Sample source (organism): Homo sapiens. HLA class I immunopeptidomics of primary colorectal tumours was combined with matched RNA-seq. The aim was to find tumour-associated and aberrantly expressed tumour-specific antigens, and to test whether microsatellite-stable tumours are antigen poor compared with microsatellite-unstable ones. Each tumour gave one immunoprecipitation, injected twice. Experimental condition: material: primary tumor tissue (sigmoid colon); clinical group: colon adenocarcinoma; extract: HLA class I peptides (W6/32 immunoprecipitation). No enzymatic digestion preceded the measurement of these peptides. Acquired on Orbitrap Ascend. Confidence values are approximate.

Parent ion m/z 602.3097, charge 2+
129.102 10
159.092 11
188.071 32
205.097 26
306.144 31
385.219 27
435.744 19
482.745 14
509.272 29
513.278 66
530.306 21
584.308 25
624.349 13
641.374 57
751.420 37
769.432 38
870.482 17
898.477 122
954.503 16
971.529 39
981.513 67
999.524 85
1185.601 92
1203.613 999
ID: REVQKQETW 99%
Mods: none
Elemental formula: C52H82N16O17
Calculated mass: 1202.6044 Da
Explained intensity: 86%
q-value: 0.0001
Protein match: Cation channel sperm-associated auxiliary subunit TMEM249 (TMEM249, Q2WGJ8)
Order not fixed by the main ion series: R1-V3
Ion assignments: 159.09 (immonium W) | 205.10 (y1) | 306.14 (y2) | 385.22 (b3) | 513.28 (b4) | 624.35 (b5-NH3) | 641.37 (b5) | 751.42 (b6-H2O) | 769.43 (b6) | 870.48 (a7) | 898.48 (b7) | 971.53 (a8) | 981.51 (b8-H2O) | 999.52 (b8) | 1203.61 (precursor)